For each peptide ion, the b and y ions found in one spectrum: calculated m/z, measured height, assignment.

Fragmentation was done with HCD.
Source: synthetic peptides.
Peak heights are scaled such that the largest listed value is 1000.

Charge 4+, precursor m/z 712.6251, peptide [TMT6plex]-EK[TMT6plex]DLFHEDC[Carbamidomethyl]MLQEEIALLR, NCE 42
175.119 [350] y1 / 288.203 [100] y2 / 359.213 [30] b1 / 401.287 [100] y3 / 410.241 [180] b6 3+ /
416.252 [530] b3 2+ / 453.255 [250] b7 3+ / 472.324 [240] y4 / 472.794 [390] b4 2+ / 491.598 [1000] b8 3+ /
544.941 [360] b9 3+ / 546.329 [930] b5 2+ / 585.408 [270] y5 / 614.858 [440] b6 2+ / 679.379 [130] b7 2+ /
714.451 [250] y6 / 736.893 [460] b8 2+ / 816.908 [190] b9 2+ / 831.498 [150] b3 / 843.493 [320] y7 /
944.582 [60] b4 / 971.552 [240] y8 / 1084.636 [100] y9 / 1091.650 [60] b5

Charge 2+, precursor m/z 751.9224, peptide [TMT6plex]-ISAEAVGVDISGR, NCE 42
175.119 [290] y1 / 232.140 [90] y2 / 319.172 [130] y3 / 343.254 [310] b1 / 430.286 [240] b2 /
432.257 [1000] y4 / 501.323 [160] b3 / 547.283 [80] y5 / 630.366 [530] b4 / 646.352 [30] y6 /
701.403 [510] b5 / 703.373 [100] y7 / 800.472 [160] b6 / 802.442 [60] y8 / 857.493 [210] b7 /
873.479 [180] y9 / 956.561 [30] b8 / 1002.521 [50] y10 / 1071.588 [150] b9 / 1073.559 [60] y11 /
1160.591 [200] y12

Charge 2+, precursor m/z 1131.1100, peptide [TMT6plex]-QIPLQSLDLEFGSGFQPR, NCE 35
175.119 [50] y1 / 272.172 [60] y2 / 358.229 [1000] b1 / 471.313 [580] b2 / 568.366 [30] b3 /
604.320 [20] y5 / 681.450 [40] b4 / 691.352 [20] y6 / 748.374 [50] y7 / 809.508 [80] b5 /
895.442 [140] y8 / 1009.624 [20] b7 / 1024.485 [40] y9 / 1124.651 [100] b8 / 1137.569 [340] y10 /
1237.735 [30] b9 / 1252.596 [80] y11 / 1365.680 [60] y12 / 1452.712 [130] y13 / 1580.770 [60] y14 /
1693.854 [40] y15 / 1790.907 [550] y16 / 1903.991 [40] y17

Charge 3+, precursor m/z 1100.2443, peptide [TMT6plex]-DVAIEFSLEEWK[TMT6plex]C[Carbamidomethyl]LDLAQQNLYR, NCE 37
175.119 [450] y1 / 338.182 [110] y2 / 345.197 [1000] b1 / 444.266 [580] b2 / 451.266 [70] y3 /
515.303 [880] b3 / 628.387 [550] b4 / 693.368 [140] y5 / 757.429 [600] b5 / 821.426 [160] y6 /
875.977 [130] y12 2+ / 892.464 [140] y7 / 904.498 [210] b6 / 953.522 [250] b12 2+ / 969.017 [310] y13 2+ /
991.530 [170] b7 / 1005.548 [880] y8 / 1033.538 [290] y14 2+ / 1104.614 [150] b8 / 1120.575 [190] y9 /
1147.593 [400] b15 2+ / 1204.135 [100] b16 2+ / 1233.656 [180] y10 / 1271.652 [100] y18 2+ / 1336.173 [120] y19 2+ /
1362.699 [100] b10 / 1393.689 [210] y11

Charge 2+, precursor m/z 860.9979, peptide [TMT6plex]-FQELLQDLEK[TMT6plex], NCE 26
376.276 [20] y1 / 377.239 [10] b1 / 505.297 [10] b2 / 618.402 [30] y3 / 634.340 [10] b3 /
747.424 [10] b4 / 860.508 [160] b5 / 861.488 [1000] y5 / 974.572 [10] y6 / 1103.593 [20] b7

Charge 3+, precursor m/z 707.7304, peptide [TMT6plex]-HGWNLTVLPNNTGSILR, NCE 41
175.119 [330] y1 / 212.629 [10] b2 2+ / 288.203 [80] y2 / 305.669 [250] b3 2+ / 362.690 [1000] b4 2+ /
367.229 [310] b1 / 401.287 [40] y3 / 419.232 [160] b5 2+ / 424.251 [320] b2 / 469.756 [80] b6 2+ /
486.267 [20] y9 2+ / 488.319 [30] y4 / 545.341 [140] y5 / 610.330 [290] b3 / 646.388 [100] y6 /
724.373 [600] b4 / 760.431 [130] y7 / 837.457 [120] b5 / 874.474 [160] y8 / 938.505 [120] b6 /
971.527 [580] y9 / 1037.573 [30] b7 / 1084.611 [90] y10 / 1183.679 [30] y11 / 1284.727 [20] y12

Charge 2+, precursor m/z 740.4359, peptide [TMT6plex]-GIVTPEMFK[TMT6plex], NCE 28
287.192 [160] b1 / 376.276 [270] y1 / 400.276 [590] b2 / 499.344 [670] b3 / 523.344 [160] y2 /
600.392 [930] b4 / 654.385 [260] y3 / 783.427 [70] y4 / 826.487 [190] b6 / 880.480 [1000] y5 /
957.528 [120] b7 / 981.528 [480] y6 / 1080.596 [400] y7 / 1104.596 [90] b8

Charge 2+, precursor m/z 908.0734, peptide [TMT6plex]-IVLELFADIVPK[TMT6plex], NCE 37
343.254 [280] b1 / 376.276 [220] y1 / 442.323 [250] b2 / 473.328 [1000] y2 / 555.407 [180] b3 /
572.397 [110] y3 / 684.449 [350] b4 / 685.481 [90] y4 / 797.533 [140] b5 / 800.508 [50] y5 /
871.545 [40] y6 / 944.602 [80] b6 / 1015.639 [60] b7 / 1018.613 [30] y7 / 1130.666 [270] b8 /
1243.750 [120] b9 / 1260.740 [30] y9 / 1342.818 [140] b10

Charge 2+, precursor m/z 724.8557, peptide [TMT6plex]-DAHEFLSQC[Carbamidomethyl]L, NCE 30
132.102 [30] y1 / 292.133 [680] y2 / 345.197 [170] b1 / 415.206 [1000] b5 2+ / 416.234 [100] b2 /
420.191 [80] y3 / 471.748 [510] b6 2+ / 507.223 [70] y4 / 515.264 [300] b7 2+ / 553.293 [250] b3 /
579.293 [270] b8 2+ / 620.307 [20] y5 / 659.308 [170] b9 2+ / 682.336 [420] b4 / 767.376 [20] y6 /
829.404 [420] b5 / 942.488 [390] b6 / 1029.520 [130] b7 / 1157.579 [110] b8

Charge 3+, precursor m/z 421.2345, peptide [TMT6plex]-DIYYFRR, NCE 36
166.114 [10] y2 2+ / 175.119 [920] y1 / 239.648 [50] y3 2+ / 321.180 [70] y4 2+ / 331.220 [40] y2 /
345.197 [1000] b1 / 402.711 [110] y5 2+ / 458.281 [870] b2 / 459.253 [490] y6 2+ / 478.288 [80] y3 /
621.345 [470] b3 / 641.352 [100] y4 / 784.408 [100] b4 / 804.415 [70] y5 / 931.476 [40] b5

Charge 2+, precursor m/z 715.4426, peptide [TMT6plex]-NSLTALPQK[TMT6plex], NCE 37
344.213 [160] b1 / 376.276 [490] y1 / 431.245 [230] b2 / 504.334 [50] y2 / 544.329 [180] b3 /
601.387 [1000] y3 / 645.377 [300] b4 / 714.471 [160] y4 / 785.508 [100] y5 / 829.498 [410] b6 /
886.556 [90] y6 / 926.551 [20] b7 / 999.640 [30] y7 / 1054.609 [50] b8 / 1086.672 [20] y8